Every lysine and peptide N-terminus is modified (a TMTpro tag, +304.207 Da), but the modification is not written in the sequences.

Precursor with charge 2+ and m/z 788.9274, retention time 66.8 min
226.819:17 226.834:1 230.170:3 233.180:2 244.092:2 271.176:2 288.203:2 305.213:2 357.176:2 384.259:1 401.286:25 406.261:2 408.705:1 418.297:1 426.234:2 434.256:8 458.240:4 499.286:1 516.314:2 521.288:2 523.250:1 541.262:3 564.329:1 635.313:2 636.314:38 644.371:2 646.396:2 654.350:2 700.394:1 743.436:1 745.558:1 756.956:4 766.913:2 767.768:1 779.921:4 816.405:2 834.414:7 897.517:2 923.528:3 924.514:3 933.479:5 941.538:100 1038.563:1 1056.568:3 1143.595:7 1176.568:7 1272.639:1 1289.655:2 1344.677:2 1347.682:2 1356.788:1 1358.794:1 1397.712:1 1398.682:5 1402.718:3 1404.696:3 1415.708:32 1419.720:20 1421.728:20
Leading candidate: ESDPTVQDLLR
P(correct): 0.99
Elemental formula: C61[13C]7H114N16[15N]2O24; Precursor error: -1.7 ppm; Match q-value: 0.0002; Protein: Methyltransferase (Bd1206, Q6MNN8)
Fragment annotation: 288.203 (y2); 401.286 (y3); 516.314 (y4); 644.371 (y5); 743.436 (y6); 941.538 (y8); 1056.568 (y9); 1143.595 (y10); 434.256 (b1); 521.288 (b2); 636.314 (b3); 834.414 (b5); 933.479 (b6); 1176.568 (b8); 1289.655 (b9); 1402.718 (b10); 271.176 (y2-NH3); 384.259 (y3-NH3); 499.286 (y4-NH3); 923.528 (y8-H2O); 924.514 (y8-NH3); 1038.563 (y9-H2O); 816.405 (b5-H2O); 1272.639 (b9-NH3); 406.261 (a1); 779.921 (precursor-H2O++); 244.092 (int QD); 357.176 (int QDL); 426.234 (int PTVQ); 541.262 (int PTVQD); 305.213 (intact tag)

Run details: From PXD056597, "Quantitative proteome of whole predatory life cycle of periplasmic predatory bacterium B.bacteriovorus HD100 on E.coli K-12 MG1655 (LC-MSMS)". The sample material stems from Bdellovibrio bacteriovorus HD100. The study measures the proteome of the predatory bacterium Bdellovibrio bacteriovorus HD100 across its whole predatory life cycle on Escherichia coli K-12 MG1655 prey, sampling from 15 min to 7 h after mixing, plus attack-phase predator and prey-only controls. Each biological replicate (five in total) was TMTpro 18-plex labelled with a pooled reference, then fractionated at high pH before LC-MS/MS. Sample conditions: strain: HD100 and K-12 MG1655; material: cell pellet; genotype: wild type; medium: Ca/HEPES buffer. Proteins were digested with trypsin. Recorded on Orbitrap Fusion Lumos.